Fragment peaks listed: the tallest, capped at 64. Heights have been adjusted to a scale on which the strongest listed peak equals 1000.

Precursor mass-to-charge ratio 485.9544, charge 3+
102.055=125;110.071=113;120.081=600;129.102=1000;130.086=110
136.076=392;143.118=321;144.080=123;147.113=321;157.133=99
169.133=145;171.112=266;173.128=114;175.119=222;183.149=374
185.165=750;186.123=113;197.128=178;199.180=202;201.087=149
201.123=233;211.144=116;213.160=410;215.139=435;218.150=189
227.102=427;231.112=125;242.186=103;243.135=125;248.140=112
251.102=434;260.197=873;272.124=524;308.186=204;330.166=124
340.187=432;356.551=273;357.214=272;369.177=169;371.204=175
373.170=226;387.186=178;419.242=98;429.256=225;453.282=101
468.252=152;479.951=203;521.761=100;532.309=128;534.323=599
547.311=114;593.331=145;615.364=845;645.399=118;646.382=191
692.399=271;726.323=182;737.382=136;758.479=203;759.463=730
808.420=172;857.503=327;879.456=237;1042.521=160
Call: QFLPIGGKPVLMR - 90%
Modified residues: none | Chemical formula: C68H114N18O15S | Precursor error: -1.2 ppm | Explained intensity: 23% | Neutral mass: 1454.841 Da | Order not shown by the fragments: Q1-L3, P4-I5, G6-K8, P9-V10, L11-M12
Fragment ions:
102.055=125 ?;110.071=113 ?;120.081=600 imm F;129.102=1000 ?;130.086=110 ?
136.076=392 ?;143.118=321 ?;144.080=123 ?;147.113=321 ?;157.133=99 ?
169.133=145 ?;171.112=266 ?;173.128=114 ?;175.119=222 y1;183.149=374 ?
185.165=750 ?;186.123=113 ?;197.128=178 ?;199.180=202 ?;201.087=149 ?
201.123=233 ?;211.144=116 ?;213.160=410 ?;215.139=435 ?;218.150=189 ?
227.102=427 ?;231.112=125 ?;242.186=103 ?;243.135=125 ?;248.140=112 a2
251.102=434 ?;260.197=873 ?;272.124=524 ?;308.186=204 y5(2+);330.166=124 ?
340.187=432 ?;356.551=273 y10(3+);357.214=272 ?;369.177=169 ?;371.204=175 b3-H2O
373.170=226 ?;387.186=178 ?;419.242=98 y3;429.256=225 y8(2+);453.282=101 internal PIGGK
468.252=152 ?;479.951=203 parent-H2O(3+);521.761=100 ?;532.309=128 ?;534.323=599 y10(2+)
547.311=114 ?;593.331=145 ?;615.364=845 y5;645.399=118 ?;646.382=191 ?
692.399=271 ?;726.323=182 ?;737.382=136 ?;758.479=203 ?;759.463=730 ?
808.420=172 ?;857.503=327 y8;879.456=237 ?;1042.521=160 ?
Another precursor seems to contribute: VAELYAAFEKDAK, charge 3, m/z 485.59; its peaks: y1 147.113, b2 171.112, y2 218.150, y6 737.382, y7 808.420, y8 879.456, y9 1042.521

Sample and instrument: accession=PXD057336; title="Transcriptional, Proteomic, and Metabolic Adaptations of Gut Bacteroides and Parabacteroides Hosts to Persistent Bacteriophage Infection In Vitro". The proteins underwent trypsin digestion. Data were collected with HCD fragmentation on Orbitrap Exploris 480.